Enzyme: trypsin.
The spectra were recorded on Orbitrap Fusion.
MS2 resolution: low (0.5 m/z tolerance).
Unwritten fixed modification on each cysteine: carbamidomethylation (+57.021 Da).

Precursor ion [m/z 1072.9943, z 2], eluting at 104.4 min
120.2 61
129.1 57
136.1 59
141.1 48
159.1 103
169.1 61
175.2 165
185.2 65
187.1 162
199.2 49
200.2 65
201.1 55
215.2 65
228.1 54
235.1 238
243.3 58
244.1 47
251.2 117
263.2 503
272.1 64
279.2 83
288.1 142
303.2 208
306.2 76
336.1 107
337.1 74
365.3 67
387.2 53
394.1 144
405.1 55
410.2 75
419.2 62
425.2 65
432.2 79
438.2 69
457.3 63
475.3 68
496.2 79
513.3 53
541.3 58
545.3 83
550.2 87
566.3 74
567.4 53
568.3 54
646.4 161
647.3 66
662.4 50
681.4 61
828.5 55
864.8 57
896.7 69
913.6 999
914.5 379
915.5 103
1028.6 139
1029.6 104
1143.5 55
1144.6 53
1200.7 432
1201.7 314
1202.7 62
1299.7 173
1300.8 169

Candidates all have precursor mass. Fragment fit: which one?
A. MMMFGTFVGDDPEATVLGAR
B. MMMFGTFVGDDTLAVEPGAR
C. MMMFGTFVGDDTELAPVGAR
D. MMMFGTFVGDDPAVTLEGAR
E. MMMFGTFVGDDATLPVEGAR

The answer is MMMFGTFVGDDPAVTLEGAR, option D. Compare the matched b and y ions: 10 for A, 10 for B, 10 for C, 13 for D and 11 for E.

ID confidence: 99%
Peak identities: y1 175.2; y3 303.2; y4 432.2; y5 545.3; y6 646.4; y9 913.6; y10 1028.6; y11 1143.5; y12 1200.7; y13 1299.7; b2 263.2; b3 394.1; b4 541.3; y2-H2O 228.1; b6-H2O 681.4; b7-H2O 828.5; a2 235.1; a4 513.3; imm F 120.2; y6 isotope 647.3; y9 isotope 914.5; y10 isotope 1029.6; y12 isotope 1201.7; y13 isotope 1300.8